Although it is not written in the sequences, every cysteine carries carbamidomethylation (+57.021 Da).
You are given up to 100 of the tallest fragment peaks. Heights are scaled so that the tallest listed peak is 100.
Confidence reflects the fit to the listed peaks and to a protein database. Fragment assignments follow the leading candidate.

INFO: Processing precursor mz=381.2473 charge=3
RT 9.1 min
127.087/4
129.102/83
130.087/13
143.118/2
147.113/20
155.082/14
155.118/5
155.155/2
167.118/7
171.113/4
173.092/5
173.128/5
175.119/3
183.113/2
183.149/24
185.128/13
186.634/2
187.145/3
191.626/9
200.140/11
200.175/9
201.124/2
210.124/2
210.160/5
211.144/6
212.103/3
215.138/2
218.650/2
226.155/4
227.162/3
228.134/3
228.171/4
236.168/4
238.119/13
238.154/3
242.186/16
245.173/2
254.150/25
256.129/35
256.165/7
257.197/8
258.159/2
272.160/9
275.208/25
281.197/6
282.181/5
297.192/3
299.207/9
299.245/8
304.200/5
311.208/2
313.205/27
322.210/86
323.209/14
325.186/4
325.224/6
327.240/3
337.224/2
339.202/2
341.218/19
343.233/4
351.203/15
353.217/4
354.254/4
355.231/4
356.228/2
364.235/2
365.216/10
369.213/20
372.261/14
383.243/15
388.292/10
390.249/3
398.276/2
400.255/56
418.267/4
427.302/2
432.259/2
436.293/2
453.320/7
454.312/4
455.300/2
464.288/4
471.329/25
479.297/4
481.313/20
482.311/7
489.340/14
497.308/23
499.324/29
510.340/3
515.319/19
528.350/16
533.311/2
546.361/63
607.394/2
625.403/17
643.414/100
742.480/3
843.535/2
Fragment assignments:
ion	m/z
y1+ +K	147.113
y2+ +K	275.208
y3+ +L	388.292
y4+ +T	489.340
y4++	245.173
y5+ +G	546.361
y6+ +P	643.414
y6++	322.210
y7+ +V	742.480
y8+ +T	843.535
b2+ +KV	228.171
b3+ +A	299.207
b4+ +T	400.255
b5+ +V	499.324
y1-H2O+	129.102
y1-NH3+	130.087
y2-H2O+	257.197
y4-H2O+	471.329
y4-H2O++	236.168
y5-H2O+	528.350
y6-H2O+	625.403
y6-H2O++	313.205
b2-H2O+	210.160
b2-NH3+	211.144
b3-H2O+	281.197
b3-NH3+	282.181
b4-H2O++	191.626
b5-H2O+	481.313
b8-NH3++	369.213
a2+	200.175
a4+	372.261
internal-PG-CO	127.087
internal-VA-CO	143.118
internal-PG	155.082
internal-VA	171.113
internal-AT	173.092
internal-TV-CO	173.128
internal-TV-H2O	183.113
internal-TL-CO	187.145
internal-TV	201.124
internal-TL	215.138
internal-PGT-H2O	238.119
internal-LK	242.186
internal-VPG	254.150
internal-PGT	256.129
internal-VAT	272.160
internal-TLK-H2O	325.224
internal-TLK	343.233
internal-PGTLK	497.308
Proposed peptide: KVATVPGTLKK
Conf.: 99%
Molecular formula: C52H96N14O14 | Monoisotopic mass: 1140.7230 Da | Mass error: -2.6 ppm | Backbone bonds with an ion: 9 of 10 | Residues the ladder does not order: K1-V2

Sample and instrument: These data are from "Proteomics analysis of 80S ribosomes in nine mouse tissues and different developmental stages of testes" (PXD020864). The biological source of the sample is Mus musculus. The digest was prepared with trypsin. Which instrument and fragmentation? Orbitrap Fusion Lumos and HCD.